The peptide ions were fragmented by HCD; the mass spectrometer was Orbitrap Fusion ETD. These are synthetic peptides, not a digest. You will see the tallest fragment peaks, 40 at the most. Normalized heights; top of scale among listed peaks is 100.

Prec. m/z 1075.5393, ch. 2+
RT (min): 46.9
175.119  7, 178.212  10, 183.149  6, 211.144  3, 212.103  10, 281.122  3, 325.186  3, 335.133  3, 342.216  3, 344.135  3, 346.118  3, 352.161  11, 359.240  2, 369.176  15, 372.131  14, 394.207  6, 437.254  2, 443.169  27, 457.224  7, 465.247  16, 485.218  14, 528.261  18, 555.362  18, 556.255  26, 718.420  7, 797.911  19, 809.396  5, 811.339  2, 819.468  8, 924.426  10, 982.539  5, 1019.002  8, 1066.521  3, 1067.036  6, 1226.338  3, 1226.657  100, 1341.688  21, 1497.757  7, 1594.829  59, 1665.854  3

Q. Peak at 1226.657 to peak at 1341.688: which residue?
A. Gap 115.031: aspartate (D), residue mass 115.027.

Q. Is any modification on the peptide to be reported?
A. The answer is yes: carbamidomethylation on C4.

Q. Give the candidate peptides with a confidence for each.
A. LPNC[+57.0215]APGVDPFYTYPVAIR (very strong)

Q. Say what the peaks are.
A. y10 at 1226.657, y14 at 1594.829, PNC[+57.0215]A internal at 443.169, b5 at 556.255, y11 at 1341.688, y14 2+ at 797.911, a5 at 528.261, y5 at 555.362, PGVD internal at 369.176, b4 at 485.218, PNC[+57.0215] internal at 372.131, b9 at 924.426, PN internal at 212.103, y7 at 819.468, y18 2+ at 1019.002, a4 at 457.224, y13 at 1497.757, y1 at 175.119, y6 at 718.420, precursor-NH3 2+ at 1067.036, a2 at 183.149, b8 at 809.396, y8 at 982.539, b2 at 211.144, y3-NH3 at 342.216, b3 at 325.186, NC[+57.0215]A internal at 346.118, y15 at 1665.854, y3 at 359.240